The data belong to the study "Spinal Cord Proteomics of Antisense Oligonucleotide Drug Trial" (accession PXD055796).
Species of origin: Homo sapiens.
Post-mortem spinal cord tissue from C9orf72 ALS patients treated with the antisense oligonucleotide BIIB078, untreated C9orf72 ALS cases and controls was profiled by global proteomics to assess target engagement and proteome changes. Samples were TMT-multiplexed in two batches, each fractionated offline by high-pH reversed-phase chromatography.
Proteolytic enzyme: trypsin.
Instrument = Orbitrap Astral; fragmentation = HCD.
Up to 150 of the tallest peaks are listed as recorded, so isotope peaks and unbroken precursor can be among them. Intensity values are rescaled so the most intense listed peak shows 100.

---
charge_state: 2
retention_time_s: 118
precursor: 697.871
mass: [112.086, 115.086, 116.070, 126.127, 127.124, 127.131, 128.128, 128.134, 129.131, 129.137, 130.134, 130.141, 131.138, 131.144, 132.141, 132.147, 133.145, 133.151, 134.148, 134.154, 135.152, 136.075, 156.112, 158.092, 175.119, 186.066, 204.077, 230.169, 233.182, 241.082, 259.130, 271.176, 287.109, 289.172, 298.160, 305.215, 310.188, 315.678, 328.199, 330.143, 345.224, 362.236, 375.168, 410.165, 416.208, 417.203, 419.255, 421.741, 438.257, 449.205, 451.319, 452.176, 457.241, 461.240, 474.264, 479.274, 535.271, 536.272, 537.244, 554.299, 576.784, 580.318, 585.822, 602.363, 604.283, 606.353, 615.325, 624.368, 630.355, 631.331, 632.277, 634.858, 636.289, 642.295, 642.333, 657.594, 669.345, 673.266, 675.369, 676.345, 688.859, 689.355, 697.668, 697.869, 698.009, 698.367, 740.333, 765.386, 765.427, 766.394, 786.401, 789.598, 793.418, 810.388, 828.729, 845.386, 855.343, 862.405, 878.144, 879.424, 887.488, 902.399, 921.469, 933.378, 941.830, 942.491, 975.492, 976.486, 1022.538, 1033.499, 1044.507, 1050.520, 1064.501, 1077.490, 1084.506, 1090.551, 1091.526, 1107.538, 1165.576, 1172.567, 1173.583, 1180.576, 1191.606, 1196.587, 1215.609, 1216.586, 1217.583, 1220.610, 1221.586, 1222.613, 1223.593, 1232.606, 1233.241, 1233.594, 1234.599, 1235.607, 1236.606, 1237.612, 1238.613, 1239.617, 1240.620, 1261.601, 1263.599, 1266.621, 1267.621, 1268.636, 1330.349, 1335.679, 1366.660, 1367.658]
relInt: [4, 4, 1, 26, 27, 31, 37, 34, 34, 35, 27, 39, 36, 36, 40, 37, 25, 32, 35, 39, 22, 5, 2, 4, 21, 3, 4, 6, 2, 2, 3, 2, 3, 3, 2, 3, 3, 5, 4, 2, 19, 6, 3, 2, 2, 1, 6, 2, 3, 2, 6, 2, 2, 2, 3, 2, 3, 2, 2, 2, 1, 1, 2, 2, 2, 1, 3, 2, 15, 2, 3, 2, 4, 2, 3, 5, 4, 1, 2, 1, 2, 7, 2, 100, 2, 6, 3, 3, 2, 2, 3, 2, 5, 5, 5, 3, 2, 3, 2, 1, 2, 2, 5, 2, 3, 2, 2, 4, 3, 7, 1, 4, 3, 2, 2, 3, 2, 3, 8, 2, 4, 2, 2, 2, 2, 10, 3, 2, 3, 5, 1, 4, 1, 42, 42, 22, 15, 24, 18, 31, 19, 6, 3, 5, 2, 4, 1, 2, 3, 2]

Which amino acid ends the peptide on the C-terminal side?
Arginine, written R.

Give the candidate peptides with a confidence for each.
[TMTpro]-GGPNYQEGLR 99%

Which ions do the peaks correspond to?
697.869 → p++
132.141 → reporter ion
134.154 → reporter ion
130.141 → reporter ion
132.147 → reporter ion
128.128 → reporter ion
131.138 → reporter ion
131.144 → reporter ion
134.148 → reporter ion
129.137 → reporter ion
128.134 → reporter ion
129.131 → reporter ion
133.151 → reporter ion
127.131 → reporter ion
127.124 → reporter ion
130.134 → reporter ion
126.127 → reporter ion
133.145 → reporter ion
135.152 → reporter ion
175.119 → y1
345.224 → y3
630.355 → b4
689.355 → p-NH3++
1033.499 → y9
698.367 → p++ M+1
362.236 → b1
419.255 → b2
793.418 → b5
921.469 → b6
136.075 → imm Y
328.199 → y3-NH3
1050.520 → b7
976.486 → y8
158.092 → y1-NH3
112.086 → imm R-NH3
765.386 → y6
862.405 → y7-NH3
1107.538 → b8
375.168 → int PNY
474.264 → y4
305.215 → whole tag
766.394 → y6 M+1
457.241 → y4-NH3
271.176 → y2-NH3
1220.610 → b9
688.859 → p-H2O++
879.424 → y7

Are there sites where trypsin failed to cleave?
Zero missed sites.

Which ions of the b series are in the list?
b1, b2, b4, b5, b6, b7, b8 and b9.

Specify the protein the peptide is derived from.
ATP-citrate synthase (ACLY, P53396), residues 380 to 389.